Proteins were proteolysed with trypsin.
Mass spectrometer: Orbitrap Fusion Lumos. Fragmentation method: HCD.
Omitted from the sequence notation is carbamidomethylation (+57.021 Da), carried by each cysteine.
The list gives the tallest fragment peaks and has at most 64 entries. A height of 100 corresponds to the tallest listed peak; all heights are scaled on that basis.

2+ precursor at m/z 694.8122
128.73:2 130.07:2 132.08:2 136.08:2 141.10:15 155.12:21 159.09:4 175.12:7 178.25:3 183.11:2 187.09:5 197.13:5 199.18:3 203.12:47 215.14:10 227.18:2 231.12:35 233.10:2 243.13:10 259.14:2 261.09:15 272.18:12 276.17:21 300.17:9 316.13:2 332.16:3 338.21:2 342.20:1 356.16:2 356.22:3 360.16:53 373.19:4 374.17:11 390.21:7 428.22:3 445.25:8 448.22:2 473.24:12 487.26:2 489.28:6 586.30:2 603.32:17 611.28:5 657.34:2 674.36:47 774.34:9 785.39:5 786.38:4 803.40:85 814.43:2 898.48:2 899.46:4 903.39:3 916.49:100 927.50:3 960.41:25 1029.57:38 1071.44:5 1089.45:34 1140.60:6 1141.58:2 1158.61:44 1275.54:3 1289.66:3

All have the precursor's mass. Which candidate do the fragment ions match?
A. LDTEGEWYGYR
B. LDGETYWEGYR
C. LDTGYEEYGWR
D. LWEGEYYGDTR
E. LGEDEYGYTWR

LWEGEYYGDTR, labeled D. How many b and y ions does each candidate match? 2 for A, 2 for B, 2 for C, 10 for D and 3 for E.

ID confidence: 99%
Assigned peaks: 1089.45 -> y9, 960.41 -> y8, 276.17 -> y2, 272.18 -> a2, 300.17 -> b2, 774.34 -> y6, 175.12 -> y1, 611.28 -> y5, 1071.44 -> y9-H2O, 159.09 -> imm(W), 373.19 -> y3-H2O, 903.39 -> y7, 1275.54 -> y10, 136.08 -> imm(Y), 448.22 -> y4, 259.14 -> y2-NH3
Probable co-eluting peptide: VMEIIEANVNTR [z=2] - 231.12 -> b2, 360.16 -> b3, 390.21 -> y3, 473.24 -> b4, 489.28 -> y4, 603.32 -> y5, 674.36 -> y6, 803.40 -> y7, 916.49 -> y8, 1029.57 -> y9, 1158.61 -> y10, 1289.66 -> y11